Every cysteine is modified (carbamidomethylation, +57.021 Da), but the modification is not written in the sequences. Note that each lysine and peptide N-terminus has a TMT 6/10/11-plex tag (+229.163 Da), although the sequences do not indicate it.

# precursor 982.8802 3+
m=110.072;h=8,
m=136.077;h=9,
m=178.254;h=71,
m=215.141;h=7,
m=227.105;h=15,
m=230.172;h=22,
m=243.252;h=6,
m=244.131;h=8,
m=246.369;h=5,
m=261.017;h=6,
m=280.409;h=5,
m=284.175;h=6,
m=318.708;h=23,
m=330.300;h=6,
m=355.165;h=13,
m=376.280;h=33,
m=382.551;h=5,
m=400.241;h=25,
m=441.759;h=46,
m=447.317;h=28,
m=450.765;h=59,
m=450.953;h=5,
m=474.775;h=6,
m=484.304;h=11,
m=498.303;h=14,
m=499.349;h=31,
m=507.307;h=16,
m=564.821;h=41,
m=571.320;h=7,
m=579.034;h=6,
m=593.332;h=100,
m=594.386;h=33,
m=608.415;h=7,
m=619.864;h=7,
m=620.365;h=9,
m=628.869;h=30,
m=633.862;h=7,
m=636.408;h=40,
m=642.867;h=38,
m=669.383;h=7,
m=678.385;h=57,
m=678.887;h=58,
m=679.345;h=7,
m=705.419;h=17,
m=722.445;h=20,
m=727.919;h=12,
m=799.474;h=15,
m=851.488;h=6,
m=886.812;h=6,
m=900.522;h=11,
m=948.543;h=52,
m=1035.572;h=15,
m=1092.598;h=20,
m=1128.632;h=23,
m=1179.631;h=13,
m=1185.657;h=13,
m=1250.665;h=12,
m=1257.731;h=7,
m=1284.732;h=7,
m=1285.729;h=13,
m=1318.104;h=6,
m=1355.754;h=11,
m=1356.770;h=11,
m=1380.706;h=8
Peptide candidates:
* VGLHYTIDGVAVIEASGSPEQFAK (99%)
Modified residues: only the fixed ones
Formula: C128[13C]8H214N30[15N]2O40
Calculated monoisotopic mass: 2945.5904 Da
Mass error: +9.6 ppm
Measured neutral mass: 2945.619 Da
Stretches of unproven order: V1-L3, I13-E14
Explained peaks: 110.072 imm(H), 136.077 imm(Y), 215.141 internal TI, 227.105 internal PE, 230.172 intact tag, 318.708 b4^2, 355.165 internal PEQ, 376.280 y1, 400.241 b5^2, 441.759 b6-H2O^2, 447.317 y2, 450.765 b6^2, 474.775 y6^2, 498.303 b7-H2O^2, 499.349 b3, 507.307 b7^2, 564.821 b8^2, 593.332 b9^2, 594.386 y3, 608.415 a4, 633.862 b10-H2O^2, 636.408 b4, 642.867 b10^2, 669.383 b11-H2O^2, 678.385 b11^2, 678.887 b11^2+i, 705.419 y4-NH3, 722.445 y4, 727.919 b12^2, 799.474 b5, 851.488 y5, 900.522 b6, 948.543 y6, 1035.572 y7, 1092.598 y8, 1128.632 b8, 1179.631 y9, 1185.657 b9, 1250.665 y10, 1284.732 b10, 1355.754 b11

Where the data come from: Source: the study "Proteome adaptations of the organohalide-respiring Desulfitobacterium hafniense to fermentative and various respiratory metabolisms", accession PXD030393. Source species: Desulfitobacterium hafniense DCB-2. Experimental condition: strain: DCB-2; material: cells; extract: OFF-Gel peptide fraction; fraction: 03. The digesting enzyme was trypsin. Note that the data were acquired on Orbitrap Fusion Lumos with HCD fragmentation.